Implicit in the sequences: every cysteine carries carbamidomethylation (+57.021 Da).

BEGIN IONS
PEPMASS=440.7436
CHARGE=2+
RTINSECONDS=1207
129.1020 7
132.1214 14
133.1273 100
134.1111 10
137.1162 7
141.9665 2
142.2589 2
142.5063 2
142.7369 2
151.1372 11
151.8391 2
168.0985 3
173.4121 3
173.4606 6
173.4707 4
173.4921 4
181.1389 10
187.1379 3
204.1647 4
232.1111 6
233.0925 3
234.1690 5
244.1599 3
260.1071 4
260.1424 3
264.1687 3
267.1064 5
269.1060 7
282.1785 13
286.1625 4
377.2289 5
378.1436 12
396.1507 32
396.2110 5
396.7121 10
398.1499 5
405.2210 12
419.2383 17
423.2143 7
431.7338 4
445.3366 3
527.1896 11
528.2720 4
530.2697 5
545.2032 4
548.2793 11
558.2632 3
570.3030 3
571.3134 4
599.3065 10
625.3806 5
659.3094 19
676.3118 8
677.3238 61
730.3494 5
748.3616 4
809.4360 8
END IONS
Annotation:
* 133.1273 = y1-H2O
* 134.1111 = y1-NH3
* 151.1372 = y1
* 187.1379 = b2-NH3
* 204.1647 = b2
* 264.1687 = y2-H2O
* 282.1785 = y2
* 378.1436 = int(EEH-H2O)
* 396.1507 = int(EEH)
* 396.7121 = y6-NH3(2+)
* 398.1499 = int(EHM)
* 405.2210 = y6(2+)
* 419.2383 = y3
* 431.7338 = precursor-H2O(2+)
* 527.1896 = int(EEHM)
* 528.2720 = int(K[Label:2H(4)]EEH)
* 530.2697 = y4-H2O
* 548.2793 = y4
* 571.3134 = a5
* 599.3065 = b5
* 659.3094 = y5-H2O
* 677.3238 = y5
* 730.3494 = b6
* 809.4360 = y6
Possible identities:
* AK[Label:2H(4)]EEHMK[Label:2H(4)] (high)
Calculated monoisotopic mass: 879.4724 Da
Precursor error: +0.3 ppm
Explained intensity: 71%
Bond coverage: 6 of 6
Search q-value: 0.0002
Protein match: Nuclear speckle splicing regulatory protein 1 (NSRP1, Q9H0G5)
Neutral mass: 879.473 Da
Order not fixed by the main ion series: none

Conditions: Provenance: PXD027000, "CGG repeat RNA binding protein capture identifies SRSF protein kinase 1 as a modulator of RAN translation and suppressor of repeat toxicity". Sample from Homo sapiens. Triplex SILAC HEK293T, PP7-tagged RNA baits captured with PCP-3xFLAG on M2 FLAG beads; on-bead DTT reduction and trypsin digestion; 50 cm PepMap C18 nano-LC, 180 min gradient; Orbitrap Fusion. Recorded for this sample: strain: HEK293T; material: cells; extract: FLAG pull-down of PP7-tagged RNA. Protein cleavage by trypsin. Which instrument and fragmentation? Orbitrap Fusion and HCD.